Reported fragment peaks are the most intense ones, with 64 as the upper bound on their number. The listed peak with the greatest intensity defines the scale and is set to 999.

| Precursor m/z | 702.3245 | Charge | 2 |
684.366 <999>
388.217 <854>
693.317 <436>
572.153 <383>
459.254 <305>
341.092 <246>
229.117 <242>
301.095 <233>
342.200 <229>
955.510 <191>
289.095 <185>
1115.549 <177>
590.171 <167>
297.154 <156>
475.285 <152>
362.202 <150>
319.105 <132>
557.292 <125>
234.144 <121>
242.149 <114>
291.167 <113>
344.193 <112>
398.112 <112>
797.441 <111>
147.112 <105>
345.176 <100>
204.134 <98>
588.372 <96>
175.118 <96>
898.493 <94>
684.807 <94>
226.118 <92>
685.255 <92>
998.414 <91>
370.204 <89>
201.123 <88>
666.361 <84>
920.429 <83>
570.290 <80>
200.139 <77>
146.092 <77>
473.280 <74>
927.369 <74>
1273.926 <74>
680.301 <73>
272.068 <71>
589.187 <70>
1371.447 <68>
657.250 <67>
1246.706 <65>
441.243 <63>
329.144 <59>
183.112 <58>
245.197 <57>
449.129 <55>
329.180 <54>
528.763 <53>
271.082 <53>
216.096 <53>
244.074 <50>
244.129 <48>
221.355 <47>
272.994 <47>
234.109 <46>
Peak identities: [(684.366, "y7"), (388.217, "y4"), (693.317, "p-H2O 2+"), (459.254, "y5"), (301.095, "internal-C[+57.0215]GT-H2O"), (955.510, "y10"), (289.095, "b2"), (1115.549, "y11"), (590.171, "b5-NH3"), (297.154, "internal-PQA"), (319.105, "internal-C[+57.0215]GT"), (291.167, "y3"), (797.441, "y8"), (147.112, "y1"), (204.134, "y2"), (898.493, "y9"), (226.118, "internal-PQ"), (998.414, "b9-H2O"), (370.204, "y4-H2O"), (666.361, "y7-H2O"), (570.290, "y6-NH3"), (927.369, "b8-H2O"), (272.068, "b2-NH3"), (589.187, "b5-H2O"), (441.243, "y5-H2O"), (449.129, "b3"), (271.082, "b2-H2O")]
Possible sequences:
* QC[+57.0215]C[+57.0215]GTLPQAPSGK - 99%
Monoisotopic mass: 1402.6333 Da
Bonds covered: 10 of 12
Source protein: Proton-coupled zinc antiporter SLC30A1 (SLC30A1, Q9Y6M5)
Taxon: Homo sapiens

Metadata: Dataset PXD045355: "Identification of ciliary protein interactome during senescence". Sample: Homo sapiens. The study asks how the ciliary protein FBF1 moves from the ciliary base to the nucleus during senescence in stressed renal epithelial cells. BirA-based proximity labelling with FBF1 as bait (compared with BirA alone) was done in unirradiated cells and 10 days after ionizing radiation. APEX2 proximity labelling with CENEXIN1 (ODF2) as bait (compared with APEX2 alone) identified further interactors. Sample conditions: strain: RPTEC/TERT1; material: renal proximal tubular epithelial cells; genotype: APEX2 only; extract: streptavidin enrichment of biotinylated proteins. Protease: trypsin. The data come from Q Exactive.